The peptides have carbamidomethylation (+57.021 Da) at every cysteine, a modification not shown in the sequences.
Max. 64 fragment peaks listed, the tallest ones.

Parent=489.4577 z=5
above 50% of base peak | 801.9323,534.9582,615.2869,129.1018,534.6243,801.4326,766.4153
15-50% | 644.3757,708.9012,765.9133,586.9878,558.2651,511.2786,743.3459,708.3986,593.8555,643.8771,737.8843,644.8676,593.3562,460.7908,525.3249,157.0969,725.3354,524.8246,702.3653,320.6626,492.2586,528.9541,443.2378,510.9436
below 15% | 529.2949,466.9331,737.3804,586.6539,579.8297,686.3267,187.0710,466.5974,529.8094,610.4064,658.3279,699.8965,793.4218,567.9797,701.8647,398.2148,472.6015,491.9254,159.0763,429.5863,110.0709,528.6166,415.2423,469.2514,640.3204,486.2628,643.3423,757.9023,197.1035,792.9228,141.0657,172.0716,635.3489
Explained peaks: 110.0709 -> immonium H, 129.1018 -> y1-H2O, 197.1035 -> b2-NH3, 415.2423 -> a5, 429.5863 -> y11+++, 443.2378 -> b5, 460.7908 -> y8++, 472.6015 -> y12+++, 510.9436 -> y13+++, 524.8246 -> y9++, 525.3249 -> y9++ iso1, 534.6243 -> y14+++, 534.9582 -> y14+++ iso1, 558.2651 -> b6, 586.6539 -> y16+++, 593.3562 -> y10++, 593.8555 -> y10++ iso1, 610.4064 -> y5, 615.2869 -> b7, 643.8771 -> y11++, 658.3279 -> a8, 686.3267 -> b8, 708.3986 -> y12++, 708.9012 -> y12++ iso1, 725.3354 -> b9-H2O, 743.3459 -> b9, 765.9133 -> y13++, 766.4153 -> y13++ iso1, 792.9228 -> y14-NH3++, 793.4218 -> y14-NH3++ iso1, 801.4326 -> y14++, 801.9323 -> y14++ iso1
Match: GRGTADGAGVADETHQGPRPPLRK
Posterior probability: 99%
Close rivals: none close
PTMs: none; Elemental formula: C101H167N37O34; Monoisotopic mass: 2442.2476 Da; Mass error: +1.8 ppm; Explained intensity: 67%; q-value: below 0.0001; Measured neutral mass: 2442.252 Da; Residues the ladder does not order: G1-A5, G17-R19, P20-K24

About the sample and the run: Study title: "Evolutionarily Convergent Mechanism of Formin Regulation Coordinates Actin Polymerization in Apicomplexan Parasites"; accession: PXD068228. The sample under study is from Toxoplasma gondii ME49. Sample details: strain: ME49; extract: in-gel tryptic digest. The protease here was trypsin. The data come from Orbitrap Eclipse.